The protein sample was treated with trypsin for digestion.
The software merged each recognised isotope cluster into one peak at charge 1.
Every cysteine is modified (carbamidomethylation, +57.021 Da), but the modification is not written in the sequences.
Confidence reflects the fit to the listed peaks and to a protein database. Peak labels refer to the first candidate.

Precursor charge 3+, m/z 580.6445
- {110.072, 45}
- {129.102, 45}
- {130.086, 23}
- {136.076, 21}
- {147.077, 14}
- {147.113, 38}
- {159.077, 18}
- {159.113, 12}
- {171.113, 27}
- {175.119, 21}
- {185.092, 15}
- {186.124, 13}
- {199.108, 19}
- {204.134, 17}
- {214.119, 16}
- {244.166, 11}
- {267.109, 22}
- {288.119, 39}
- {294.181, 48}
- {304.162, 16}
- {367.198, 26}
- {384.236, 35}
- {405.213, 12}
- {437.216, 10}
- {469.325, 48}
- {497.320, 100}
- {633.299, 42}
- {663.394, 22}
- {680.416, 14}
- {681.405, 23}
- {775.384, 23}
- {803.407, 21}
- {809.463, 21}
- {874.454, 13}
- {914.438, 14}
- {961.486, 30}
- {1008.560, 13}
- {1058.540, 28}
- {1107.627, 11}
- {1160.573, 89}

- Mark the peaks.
  147.113	y1 +K
204.134	y2 +G
367.198	y3 +Y
633.299	y5 +HE
803.407	y7 +AV
384.236	b3 +RLN
497.320	b4 +L
681.405	b6 +PS
809.463	b7 +Q
1008.560	b9 +QA
1107.627	b10 +V
129.102	y1-H2O
130.086	y1-NH3
186.124	y2-H2O
914.438	y8-NH3
663.394	b6-H2O
469.325	a4
171.113	AV internal
185.092	PS internal
267.109	HE internal
437.216	AVHE internal
110.072	Imm-H
136.076	Imm-Y

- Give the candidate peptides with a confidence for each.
  RLNLPSQQAVHEYGK (99%)

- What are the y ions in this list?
  y1, y2, y3, y5 and y7.

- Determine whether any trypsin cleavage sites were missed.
  1 altogether: after R1.

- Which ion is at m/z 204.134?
  The ion observed at m/z 204.134 is y2. It represents the last 2 residues (GK), charge 1+.